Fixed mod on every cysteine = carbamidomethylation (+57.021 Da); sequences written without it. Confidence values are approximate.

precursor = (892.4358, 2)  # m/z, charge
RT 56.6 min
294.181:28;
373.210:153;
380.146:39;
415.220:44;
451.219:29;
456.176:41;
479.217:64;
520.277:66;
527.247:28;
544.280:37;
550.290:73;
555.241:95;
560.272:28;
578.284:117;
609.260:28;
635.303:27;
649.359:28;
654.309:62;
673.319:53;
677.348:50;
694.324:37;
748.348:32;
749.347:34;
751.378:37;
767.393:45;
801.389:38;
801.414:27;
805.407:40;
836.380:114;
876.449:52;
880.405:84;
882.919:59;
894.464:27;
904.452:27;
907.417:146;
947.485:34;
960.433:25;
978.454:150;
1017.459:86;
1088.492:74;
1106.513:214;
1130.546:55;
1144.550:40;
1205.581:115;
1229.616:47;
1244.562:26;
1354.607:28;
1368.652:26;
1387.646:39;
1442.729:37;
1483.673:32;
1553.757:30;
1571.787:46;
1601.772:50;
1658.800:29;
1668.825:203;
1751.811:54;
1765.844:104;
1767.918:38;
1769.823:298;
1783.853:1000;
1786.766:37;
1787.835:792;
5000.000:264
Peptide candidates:
1) DPENVVIHGDLDGEFK (confidence 99%)
Formula: C78H118N20O28; Precursor mass error: +8.2 ppm; Explained intensity: 32%; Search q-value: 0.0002; Neutral mass: 1782.857 Da
Labelled peaks: y2 = 294.181; y8 = 880.405; y9 = 1017.459; y10 = 1130.546; y11 = 1229.616; y13 = 1442.729; y15 = 1668.825; b4 = 456.176; b5 = 555.241; b6 = 654.309; b7 = 767.393; b8 = 904.452; y14-H2O = 1553.757; a5 = 527.247; p = 1783.853
Probably co-isolated: VVTDYVQAASNDFPEK [z=2] - y3 = 373.210; b4 = 415.220; y4 = 520.277; b5 = 578.284; y5 = 635.303; b6 = 677.348; y6 = 749.347; b7 = 805.407; y7 = 836.380; b8 = 876.449; y8 = 907.417; b9 = 947.485; y9 = 978.454; y10 = 1106.513; y11 = 1205.581; y12 = 1368.652; y13 = 1483.673

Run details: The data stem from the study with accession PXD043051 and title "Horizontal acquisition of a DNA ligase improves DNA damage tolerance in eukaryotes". Sampled organism(s): Adineta vaga. The protease here was trypsin. MS instrument: timsTOF Pro.